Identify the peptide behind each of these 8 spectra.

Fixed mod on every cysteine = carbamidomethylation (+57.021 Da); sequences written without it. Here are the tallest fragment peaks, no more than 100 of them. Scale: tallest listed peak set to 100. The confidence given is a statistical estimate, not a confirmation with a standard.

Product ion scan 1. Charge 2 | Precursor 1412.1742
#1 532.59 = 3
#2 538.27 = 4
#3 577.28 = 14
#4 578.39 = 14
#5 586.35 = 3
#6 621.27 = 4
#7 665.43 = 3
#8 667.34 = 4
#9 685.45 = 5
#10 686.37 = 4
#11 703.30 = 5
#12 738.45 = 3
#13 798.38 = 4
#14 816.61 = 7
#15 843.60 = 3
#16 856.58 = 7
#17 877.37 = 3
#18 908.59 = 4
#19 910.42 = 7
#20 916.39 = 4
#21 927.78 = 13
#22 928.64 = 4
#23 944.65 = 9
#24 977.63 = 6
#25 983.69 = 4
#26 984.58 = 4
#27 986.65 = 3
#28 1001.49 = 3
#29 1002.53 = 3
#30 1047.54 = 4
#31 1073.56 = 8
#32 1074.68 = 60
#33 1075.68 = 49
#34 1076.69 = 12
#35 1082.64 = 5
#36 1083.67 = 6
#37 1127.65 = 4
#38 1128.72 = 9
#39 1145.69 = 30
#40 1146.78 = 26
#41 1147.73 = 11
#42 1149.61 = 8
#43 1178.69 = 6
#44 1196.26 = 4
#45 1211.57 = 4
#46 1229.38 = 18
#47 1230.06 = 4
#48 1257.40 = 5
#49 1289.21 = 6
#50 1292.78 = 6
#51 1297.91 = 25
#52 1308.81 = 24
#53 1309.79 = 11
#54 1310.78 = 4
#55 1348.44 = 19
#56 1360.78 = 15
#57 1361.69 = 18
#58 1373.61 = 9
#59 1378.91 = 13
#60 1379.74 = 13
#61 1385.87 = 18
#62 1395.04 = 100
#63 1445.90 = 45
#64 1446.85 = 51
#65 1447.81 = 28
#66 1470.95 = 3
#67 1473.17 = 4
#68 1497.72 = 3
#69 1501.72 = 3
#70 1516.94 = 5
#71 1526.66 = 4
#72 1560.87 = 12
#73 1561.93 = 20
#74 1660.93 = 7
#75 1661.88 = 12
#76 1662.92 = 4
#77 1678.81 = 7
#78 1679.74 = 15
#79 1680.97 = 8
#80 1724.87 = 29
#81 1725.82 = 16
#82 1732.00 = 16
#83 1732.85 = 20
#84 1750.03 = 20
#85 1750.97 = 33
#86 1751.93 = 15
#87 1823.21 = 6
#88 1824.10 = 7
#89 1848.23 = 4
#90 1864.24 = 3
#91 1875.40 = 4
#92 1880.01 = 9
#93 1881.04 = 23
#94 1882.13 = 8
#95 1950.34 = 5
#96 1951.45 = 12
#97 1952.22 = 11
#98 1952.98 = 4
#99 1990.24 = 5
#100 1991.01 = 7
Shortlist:
1. ETHTSFLGAGVYDHYAPSVVDAMISR 0.90
Peak identities: 538.27 [b5-H2O], 685.45 [b6-H2O], 703.30 [b6], 816.61 [b7], 944.65 [b9], 977.63 [y9], 983.69 [b10-H2O], 1001.49 [b10], 1074.68 [y10], 1075.68 [y10 iso1], 1082.64 [b11-H2O], 1083.67 [b11-NH3], 1127.65 [y11-H2O], 1128.72 [y11-NH3], 1145.69 [y11], 1146.78 [y11 iso1], 1308.81 [y12], 1309.79 [y12 iso1], 1360.78 [b13-H2O], 1445.90 [y13], 1446.85 [y13 iso1], 1497.72 [b14-H2O], 1560.87 [y14], 1660.93 [b15-H2O], 1678.81 [b15], 1750.03 [b16], 1880.01 [y17], 1991.01 [y19-NH3]

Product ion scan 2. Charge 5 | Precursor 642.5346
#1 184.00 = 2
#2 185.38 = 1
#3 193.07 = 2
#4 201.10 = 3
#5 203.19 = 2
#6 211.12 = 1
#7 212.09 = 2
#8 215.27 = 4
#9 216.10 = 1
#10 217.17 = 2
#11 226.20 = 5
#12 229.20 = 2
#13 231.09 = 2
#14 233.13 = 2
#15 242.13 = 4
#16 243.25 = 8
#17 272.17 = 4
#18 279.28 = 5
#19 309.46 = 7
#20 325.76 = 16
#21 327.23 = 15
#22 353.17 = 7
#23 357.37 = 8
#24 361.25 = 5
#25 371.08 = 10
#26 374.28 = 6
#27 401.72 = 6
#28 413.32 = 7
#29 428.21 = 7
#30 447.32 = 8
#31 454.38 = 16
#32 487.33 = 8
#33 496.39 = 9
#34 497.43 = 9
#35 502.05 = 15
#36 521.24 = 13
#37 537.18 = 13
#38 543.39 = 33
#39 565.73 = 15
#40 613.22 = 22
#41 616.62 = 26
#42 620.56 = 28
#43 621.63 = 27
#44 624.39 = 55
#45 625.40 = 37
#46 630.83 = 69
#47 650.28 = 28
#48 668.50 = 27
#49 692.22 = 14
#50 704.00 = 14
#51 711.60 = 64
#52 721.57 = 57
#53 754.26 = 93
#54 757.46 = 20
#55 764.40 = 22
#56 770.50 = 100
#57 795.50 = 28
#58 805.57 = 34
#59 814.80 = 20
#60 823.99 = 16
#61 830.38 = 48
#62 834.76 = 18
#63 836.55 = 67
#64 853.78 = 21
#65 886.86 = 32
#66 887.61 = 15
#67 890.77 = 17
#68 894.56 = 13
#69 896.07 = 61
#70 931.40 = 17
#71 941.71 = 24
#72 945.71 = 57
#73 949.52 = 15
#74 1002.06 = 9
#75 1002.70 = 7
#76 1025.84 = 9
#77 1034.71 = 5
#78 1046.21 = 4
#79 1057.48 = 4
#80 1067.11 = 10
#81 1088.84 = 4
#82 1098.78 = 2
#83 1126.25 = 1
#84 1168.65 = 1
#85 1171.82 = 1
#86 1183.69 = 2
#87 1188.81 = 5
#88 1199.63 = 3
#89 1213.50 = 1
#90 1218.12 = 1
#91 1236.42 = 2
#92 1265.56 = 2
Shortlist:
1. GIFLTHGHEHAIGAVSYVLEQLDAPVYGSK 0.90
Peak identities: 325.76 [y6^2], 361.25 [y7^2], 413.32 [b4-H2O], 454.38 [y4], 543.39 [b16^3], 565.73 [b10^2], 630.83 [b18^3], 650.28 [y6], 711.60 [b20^3], 721.57 [y7], 754.26 [b21^3], 805.57 [b16-H2O^2], 814.80 [b16^2], 830.38 [b23^3], 836.55 [y8], 896.07 [b17^2], 945.71 [b18^2], 949.52 [y9], 1002.06 [b19^2], 1188.81 [y11-H2O]

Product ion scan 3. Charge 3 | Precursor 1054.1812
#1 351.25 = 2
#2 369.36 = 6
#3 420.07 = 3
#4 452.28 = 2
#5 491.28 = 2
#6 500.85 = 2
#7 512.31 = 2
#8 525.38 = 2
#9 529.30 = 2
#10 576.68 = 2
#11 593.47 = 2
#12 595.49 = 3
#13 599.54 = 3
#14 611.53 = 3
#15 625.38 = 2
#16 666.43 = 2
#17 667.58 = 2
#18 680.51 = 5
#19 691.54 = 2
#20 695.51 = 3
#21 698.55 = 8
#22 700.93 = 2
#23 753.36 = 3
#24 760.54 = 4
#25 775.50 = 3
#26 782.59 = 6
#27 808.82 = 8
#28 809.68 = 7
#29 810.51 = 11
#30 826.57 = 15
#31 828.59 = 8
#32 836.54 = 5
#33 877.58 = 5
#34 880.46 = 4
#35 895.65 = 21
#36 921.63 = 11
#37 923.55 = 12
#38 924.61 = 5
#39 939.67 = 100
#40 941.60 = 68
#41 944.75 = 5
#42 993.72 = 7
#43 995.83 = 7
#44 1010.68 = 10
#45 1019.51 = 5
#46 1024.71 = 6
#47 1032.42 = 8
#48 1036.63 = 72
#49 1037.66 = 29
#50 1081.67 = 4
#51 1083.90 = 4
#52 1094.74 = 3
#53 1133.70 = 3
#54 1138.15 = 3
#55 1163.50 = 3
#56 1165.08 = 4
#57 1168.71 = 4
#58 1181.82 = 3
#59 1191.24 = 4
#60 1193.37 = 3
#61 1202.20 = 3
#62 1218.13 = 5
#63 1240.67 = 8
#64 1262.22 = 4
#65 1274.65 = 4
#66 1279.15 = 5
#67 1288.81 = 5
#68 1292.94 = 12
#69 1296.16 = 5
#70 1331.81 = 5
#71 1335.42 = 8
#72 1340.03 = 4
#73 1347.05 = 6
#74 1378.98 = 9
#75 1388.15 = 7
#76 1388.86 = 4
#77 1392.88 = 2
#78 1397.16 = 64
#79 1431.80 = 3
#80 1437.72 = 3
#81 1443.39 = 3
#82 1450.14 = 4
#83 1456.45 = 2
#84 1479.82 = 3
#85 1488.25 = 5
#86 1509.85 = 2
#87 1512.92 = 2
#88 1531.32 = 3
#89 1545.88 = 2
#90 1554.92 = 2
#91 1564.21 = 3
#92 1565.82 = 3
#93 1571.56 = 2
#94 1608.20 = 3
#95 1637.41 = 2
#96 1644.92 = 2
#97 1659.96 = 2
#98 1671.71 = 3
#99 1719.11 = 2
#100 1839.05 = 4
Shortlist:
1. TTMASFQGAFEKPQFTYDDVDVSLIPPR 0.90
Peak identities: 369.36 [y3], 595.49 [y5], 698.55 [b13^2], 836.54 [b15^2], 895.65 [b9], 1335.42 [y23^2], 1378.98 [y24^2], 1479.82 [y26^2], 1671.71 [b15]

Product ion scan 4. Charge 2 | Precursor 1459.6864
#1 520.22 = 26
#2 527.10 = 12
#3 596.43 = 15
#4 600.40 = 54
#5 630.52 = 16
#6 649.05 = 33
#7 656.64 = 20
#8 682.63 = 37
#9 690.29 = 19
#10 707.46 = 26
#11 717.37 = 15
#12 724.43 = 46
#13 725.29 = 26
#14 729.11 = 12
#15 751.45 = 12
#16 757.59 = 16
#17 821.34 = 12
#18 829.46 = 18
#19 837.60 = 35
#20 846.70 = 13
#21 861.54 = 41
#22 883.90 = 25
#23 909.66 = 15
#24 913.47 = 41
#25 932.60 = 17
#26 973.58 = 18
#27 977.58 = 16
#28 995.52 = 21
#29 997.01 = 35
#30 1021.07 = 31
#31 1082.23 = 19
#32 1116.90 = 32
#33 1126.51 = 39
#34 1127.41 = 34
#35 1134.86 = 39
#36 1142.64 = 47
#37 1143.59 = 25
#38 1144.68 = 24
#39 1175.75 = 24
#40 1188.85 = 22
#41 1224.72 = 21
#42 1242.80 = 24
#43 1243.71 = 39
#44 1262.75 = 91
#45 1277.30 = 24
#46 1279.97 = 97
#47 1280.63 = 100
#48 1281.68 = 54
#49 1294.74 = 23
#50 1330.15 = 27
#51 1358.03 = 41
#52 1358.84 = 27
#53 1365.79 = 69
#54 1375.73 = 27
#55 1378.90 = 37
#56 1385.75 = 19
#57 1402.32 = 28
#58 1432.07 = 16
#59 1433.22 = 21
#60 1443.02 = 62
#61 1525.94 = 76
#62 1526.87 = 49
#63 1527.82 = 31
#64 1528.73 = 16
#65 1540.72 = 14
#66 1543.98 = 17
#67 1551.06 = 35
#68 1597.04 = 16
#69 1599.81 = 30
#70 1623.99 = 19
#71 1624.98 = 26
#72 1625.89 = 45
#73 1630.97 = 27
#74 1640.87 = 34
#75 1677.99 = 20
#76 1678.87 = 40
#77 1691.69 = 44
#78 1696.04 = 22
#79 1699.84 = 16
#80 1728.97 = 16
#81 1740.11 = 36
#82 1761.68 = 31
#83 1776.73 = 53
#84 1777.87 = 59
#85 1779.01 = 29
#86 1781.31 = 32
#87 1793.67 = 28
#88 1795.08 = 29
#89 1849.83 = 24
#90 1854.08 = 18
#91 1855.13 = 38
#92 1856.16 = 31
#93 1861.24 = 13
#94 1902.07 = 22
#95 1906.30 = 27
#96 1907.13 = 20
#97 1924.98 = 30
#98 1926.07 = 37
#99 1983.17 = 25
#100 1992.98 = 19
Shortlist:
1. GFGFIEVEGENDVFVHFSAINQDGYK 0.99
Peak identities: 707.46 [y6-NH3], 724.43 [y6], 725.29 [y6 iso1], 837.60 [y7], 861.54 [b8-H2O], 977.58 [y9-H2O], 995.52 [y9], 1134.86 [y20^2], 1142.64 [y10], 1143.59 [y10 iso1], 1279.97 [y11], 1294.74 [b12], 1358.03 [y24^2], 1375.73 [b13-H2O], 1378.90 [y12], 1525.94 [y13], 1526.87 [y13 iso1], 1540.72 [b14], 1624.98 [y14], 1740.11 [y15], 1854.08 [y16], 1983.17 [y17], 1992.98 [b18-H2O]

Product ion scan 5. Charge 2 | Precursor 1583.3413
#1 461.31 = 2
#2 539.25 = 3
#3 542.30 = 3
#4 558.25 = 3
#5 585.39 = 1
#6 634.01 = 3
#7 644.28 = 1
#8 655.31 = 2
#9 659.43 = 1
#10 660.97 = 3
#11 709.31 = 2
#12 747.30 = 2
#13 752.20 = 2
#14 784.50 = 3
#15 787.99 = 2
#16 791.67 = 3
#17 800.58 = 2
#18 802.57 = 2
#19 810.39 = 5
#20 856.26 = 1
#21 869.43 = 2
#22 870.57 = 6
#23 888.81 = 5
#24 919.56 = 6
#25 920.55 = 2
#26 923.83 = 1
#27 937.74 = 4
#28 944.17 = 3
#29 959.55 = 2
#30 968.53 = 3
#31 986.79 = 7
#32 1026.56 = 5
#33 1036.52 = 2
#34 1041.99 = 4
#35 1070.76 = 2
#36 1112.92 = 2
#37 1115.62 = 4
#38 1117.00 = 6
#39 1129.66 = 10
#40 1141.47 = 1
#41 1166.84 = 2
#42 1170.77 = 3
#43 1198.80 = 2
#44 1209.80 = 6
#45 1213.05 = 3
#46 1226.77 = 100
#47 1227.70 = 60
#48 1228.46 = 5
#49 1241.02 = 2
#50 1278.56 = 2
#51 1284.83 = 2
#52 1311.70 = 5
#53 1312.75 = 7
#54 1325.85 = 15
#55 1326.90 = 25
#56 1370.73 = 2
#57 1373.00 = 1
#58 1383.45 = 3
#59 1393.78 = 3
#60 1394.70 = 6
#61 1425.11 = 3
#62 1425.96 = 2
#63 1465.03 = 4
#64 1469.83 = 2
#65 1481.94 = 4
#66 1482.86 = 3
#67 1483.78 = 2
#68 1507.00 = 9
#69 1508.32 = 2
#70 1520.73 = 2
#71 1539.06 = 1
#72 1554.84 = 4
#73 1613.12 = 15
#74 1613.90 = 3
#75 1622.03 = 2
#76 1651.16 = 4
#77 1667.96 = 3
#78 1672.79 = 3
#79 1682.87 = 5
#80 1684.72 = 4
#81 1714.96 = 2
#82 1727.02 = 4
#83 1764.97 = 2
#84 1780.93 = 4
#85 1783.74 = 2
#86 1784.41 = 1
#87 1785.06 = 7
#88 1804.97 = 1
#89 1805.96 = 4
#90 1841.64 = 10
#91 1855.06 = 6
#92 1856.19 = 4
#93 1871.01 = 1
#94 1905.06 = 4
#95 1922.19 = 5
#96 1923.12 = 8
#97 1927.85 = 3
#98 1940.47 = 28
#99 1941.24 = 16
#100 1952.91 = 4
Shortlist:
1. FGNDIAGVIVEPVAGNMGVVPPIEGFLQGLR 0.90
Peak identities: 870.57 [b9-NH3], 919.56 [y8], 920.55 [y8 iso1], 1115.62 [b11], 1129.66 [y10], 1209.80 [y11-NH3], 1226.77 [y11], 1227.70 [y11 iso1], 1311.70 [b13], 1325.85 [y12], 1481.94 [y14], 1482.86 [y14 iso1], 1613.12 [y15], 1667.96 [b17-NH3], 1727.02 [y16], 1855.06 [y18], 1856.19 [y18 iso1], 1922.19 [b20-H2O], 1923.12 [b20-NH3]

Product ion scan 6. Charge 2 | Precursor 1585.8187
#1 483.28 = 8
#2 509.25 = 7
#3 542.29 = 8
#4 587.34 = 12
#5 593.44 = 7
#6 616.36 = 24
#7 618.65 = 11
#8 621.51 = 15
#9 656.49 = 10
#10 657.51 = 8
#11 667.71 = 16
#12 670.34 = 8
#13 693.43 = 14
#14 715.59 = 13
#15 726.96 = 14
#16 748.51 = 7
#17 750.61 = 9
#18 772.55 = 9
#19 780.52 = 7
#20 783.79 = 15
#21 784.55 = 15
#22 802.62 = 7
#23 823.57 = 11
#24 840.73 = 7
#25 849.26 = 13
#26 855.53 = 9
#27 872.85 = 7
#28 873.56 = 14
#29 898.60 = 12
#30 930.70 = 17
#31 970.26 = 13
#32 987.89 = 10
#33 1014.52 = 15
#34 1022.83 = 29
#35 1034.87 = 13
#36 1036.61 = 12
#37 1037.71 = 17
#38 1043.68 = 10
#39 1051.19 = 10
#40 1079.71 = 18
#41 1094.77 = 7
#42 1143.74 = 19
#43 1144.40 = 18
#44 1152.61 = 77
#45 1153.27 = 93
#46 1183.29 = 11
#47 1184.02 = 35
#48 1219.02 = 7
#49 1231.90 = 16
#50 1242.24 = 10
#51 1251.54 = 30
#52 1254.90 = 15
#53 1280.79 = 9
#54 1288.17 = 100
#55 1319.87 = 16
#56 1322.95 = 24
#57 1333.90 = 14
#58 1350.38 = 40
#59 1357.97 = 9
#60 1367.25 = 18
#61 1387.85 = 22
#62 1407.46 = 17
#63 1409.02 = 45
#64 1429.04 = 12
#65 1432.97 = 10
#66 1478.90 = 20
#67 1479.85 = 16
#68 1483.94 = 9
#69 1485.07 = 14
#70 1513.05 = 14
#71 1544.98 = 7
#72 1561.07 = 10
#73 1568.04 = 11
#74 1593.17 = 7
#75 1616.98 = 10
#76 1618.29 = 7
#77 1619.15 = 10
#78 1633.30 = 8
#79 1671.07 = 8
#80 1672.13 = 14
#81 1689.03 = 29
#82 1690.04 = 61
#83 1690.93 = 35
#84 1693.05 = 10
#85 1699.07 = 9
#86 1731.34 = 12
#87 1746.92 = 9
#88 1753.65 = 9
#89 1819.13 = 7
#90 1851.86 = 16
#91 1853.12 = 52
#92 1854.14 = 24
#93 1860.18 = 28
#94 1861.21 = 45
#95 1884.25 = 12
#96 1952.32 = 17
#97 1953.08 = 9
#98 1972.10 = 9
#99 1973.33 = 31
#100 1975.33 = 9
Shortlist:
1. SYFEALGVPAGQVYPIAYEKDAIELIADK 0.90
Peak identities: 509.25 [b4-H2O], 542.29 [y5-NH3], 670.34 [y6-H2O], 693.43 [b6-H2O], 855.53 [y8-NH3], 1152.61 [y21^2], 1319.87 [b13], 1322.95 [y25^2], 1478.90 [y13], 1479.85 [y13 iso1], 1671.07 [y15-H2O], 1689.03 [y15], 1693.05 [b16], 1746.92 [b17-NH3], 1851.86 [y16]

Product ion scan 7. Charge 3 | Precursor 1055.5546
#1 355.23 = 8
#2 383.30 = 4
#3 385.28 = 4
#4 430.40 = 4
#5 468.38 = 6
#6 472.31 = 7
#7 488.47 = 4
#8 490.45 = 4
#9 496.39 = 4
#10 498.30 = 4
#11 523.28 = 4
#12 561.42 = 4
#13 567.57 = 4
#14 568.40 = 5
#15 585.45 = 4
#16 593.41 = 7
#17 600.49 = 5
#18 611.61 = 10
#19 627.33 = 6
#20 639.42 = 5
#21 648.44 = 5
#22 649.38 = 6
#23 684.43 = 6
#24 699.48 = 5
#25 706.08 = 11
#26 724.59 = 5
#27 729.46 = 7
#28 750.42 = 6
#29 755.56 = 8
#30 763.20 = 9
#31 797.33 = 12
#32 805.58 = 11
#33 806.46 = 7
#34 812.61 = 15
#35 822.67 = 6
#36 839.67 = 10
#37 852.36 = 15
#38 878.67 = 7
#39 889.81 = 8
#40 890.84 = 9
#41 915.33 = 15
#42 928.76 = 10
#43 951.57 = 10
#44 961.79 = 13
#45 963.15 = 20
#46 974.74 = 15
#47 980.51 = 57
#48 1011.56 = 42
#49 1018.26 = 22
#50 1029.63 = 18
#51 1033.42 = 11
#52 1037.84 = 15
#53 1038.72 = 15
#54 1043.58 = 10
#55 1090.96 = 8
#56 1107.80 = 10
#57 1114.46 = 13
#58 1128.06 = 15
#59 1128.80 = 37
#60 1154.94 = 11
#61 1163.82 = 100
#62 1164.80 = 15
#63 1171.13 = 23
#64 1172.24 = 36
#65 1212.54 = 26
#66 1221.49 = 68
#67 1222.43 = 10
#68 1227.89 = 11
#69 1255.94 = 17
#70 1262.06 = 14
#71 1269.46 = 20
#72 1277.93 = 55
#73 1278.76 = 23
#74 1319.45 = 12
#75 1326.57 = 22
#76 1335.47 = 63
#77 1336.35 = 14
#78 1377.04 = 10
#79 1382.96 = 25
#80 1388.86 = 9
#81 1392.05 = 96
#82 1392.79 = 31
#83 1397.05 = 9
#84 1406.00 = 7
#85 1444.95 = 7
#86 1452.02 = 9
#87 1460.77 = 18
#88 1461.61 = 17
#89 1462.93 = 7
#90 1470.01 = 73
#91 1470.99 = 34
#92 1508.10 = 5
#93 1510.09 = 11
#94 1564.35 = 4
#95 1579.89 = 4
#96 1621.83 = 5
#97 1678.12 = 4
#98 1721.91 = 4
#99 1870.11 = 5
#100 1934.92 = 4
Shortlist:
1. IIGVLDIDAPITDRFDDNDKEHLEAIVK 0.99
Peak identities: 355.23 [a4], 383.30 [b4], 430.40 [y4], 468.38 [a5], 496.39 [b5], 593.41 [b6-H2O], 611.61 [b6 or b12^2], 648.44 [y11^2], 706.08 [y12^2], 724.59 [b7], 839.67 [b8], 852.36 [y22^3], 915.33 [y15^2], 980.51 [y26^3], 1018.26 [y27^3], 1114.46 [b20^2], 1128.06 [y19^2], 1163.82 [y20^2], 1221.49 [y21^2 or b12], 1277.93 [y22^2], 1335.47 [y23^2], 1392.05 [y24^2], 1392.79 [y12-H2O], 1470.01 [y26^2], 1510.09 [b27^2], 1621.83 [b15-H2O], 1870.11 [b17]

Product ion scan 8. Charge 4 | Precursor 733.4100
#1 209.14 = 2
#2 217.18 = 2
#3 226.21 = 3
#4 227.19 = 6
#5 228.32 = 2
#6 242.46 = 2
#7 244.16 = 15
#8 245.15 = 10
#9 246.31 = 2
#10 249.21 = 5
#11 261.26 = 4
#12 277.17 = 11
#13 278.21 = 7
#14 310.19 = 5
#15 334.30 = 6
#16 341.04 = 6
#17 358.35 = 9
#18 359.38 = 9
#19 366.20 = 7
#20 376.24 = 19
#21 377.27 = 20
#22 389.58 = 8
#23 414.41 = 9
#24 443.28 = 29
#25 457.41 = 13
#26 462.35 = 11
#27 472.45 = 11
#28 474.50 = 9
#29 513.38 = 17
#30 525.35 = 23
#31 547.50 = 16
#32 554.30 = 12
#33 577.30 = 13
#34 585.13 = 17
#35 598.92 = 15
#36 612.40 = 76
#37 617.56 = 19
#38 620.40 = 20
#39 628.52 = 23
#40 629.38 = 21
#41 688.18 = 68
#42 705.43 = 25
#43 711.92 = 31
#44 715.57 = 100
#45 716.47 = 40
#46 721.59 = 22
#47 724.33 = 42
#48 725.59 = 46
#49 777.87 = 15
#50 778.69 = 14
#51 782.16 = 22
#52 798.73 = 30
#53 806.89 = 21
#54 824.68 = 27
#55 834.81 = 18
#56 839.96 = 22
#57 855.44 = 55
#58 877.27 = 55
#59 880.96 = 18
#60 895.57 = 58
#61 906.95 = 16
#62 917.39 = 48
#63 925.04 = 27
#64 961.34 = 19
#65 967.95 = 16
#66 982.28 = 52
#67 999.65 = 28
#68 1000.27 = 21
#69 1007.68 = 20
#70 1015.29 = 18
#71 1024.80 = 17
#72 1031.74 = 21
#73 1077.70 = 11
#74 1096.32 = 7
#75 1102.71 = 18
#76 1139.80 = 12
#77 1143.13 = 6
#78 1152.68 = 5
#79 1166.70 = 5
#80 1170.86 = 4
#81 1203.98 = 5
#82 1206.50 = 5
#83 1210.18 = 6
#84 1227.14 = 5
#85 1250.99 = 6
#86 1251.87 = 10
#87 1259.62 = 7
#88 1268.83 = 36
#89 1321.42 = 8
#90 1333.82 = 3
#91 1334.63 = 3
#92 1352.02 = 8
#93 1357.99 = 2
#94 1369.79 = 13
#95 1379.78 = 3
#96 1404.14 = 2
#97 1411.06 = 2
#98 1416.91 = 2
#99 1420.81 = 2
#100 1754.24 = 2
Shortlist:
1. VDKHSTGGVGDTTTLVLAPLVAAVDVPVAK 0.90
Peak identities: 414.41 [y4], 462.35 [b4-H2O], 513.38 [y5], 628.52 [y6], 688.18 [b21^3], 711.92 [b22^3], 725.59 [b7], 798.73 [y8], 877.27 [b18^2], 982.28 [b20^2], 1031.74 [b21^2], 1102.71 [b23^2], 1259.62 [b26^2]

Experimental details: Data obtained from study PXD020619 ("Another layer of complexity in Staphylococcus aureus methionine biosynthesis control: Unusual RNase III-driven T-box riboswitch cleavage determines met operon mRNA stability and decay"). The sample comes from Staphylococcus aureus subsp. aureus str. Newman. Proteins were cut into peptides with trypsin. The fragment scans are low resolution (about ±0.5 m/z).